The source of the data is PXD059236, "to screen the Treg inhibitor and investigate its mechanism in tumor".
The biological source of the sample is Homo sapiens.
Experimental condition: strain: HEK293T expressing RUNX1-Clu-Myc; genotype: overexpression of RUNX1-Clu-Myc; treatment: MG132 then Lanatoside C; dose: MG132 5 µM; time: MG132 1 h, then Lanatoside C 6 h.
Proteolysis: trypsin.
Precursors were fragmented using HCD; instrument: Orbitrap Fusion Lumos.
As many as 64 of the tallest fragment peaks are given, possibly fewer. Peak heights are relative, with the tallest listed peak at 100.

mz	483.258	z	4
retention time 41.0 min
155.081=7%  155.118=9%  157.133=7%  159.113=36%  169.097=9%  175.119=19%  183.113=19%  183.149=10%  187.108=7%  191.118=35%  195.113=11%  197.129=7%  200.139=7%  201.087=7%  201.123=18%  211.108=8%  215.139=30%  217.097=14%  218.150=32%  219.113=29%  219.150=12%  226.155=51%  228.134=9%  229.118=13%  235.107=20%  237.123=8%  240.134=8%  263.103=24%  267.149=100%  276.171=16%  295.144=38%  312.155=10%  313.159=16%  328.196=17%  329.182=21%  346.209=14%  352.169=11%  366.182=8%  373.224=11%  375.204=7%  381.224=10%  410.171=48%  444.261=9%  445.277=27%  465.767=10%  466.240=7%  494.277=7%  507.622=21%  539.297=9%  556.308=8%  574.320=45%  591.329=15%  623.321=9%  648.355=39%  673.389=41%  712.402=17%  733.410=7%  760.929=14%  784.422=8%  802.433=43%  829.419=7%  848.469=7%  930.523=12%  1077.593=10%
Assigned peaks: a2 at 267.149; internal PK at 226.155; b3 at 410.171; y5 at 574.320; y7 at 802.433; y6 at 673.389; y11++ at 648.355; b2 at 295.144; internal FA-CO at 191.118; y2 at 218.150; internal FA at 219.113; y4 at 445.277; internal FD at 263.103; y3-NH3 at 329.182; y13+++ at 507.622; internal FD-CO at 235.107; y2-NH3 at 201.123; y12++ at 712.402; y6-H2O++ at 328.196; internal KF at 276.171; internal PKFAF at 591.329; y3 at 346.209; y13++ at 760.929; internal EV at 229.118; y8 at 930.523; internal PKF at 373.224; y9 at 1077.593; y8++ at 465.767; internal PKFA at 444.261; internal VQ at 228.134; y9++ at 539.297; y7-H2O at 784.422; internal FAF at 366.182; internal EV-H2O at 211.108; y5-H2O at 556.308; y2-H2O at 200.139; internal KFAF at 494.277
Best hit: FFDPKFAFKEVEVQAK
Posterior probability: 0.99
Modified residues: none | Matched intensity: 73% | Backbone bonds with an ion: 12 of 15 | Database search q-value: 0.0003 | Protein's organism: Homo sapiens | Neutral mass: 1929.003 Da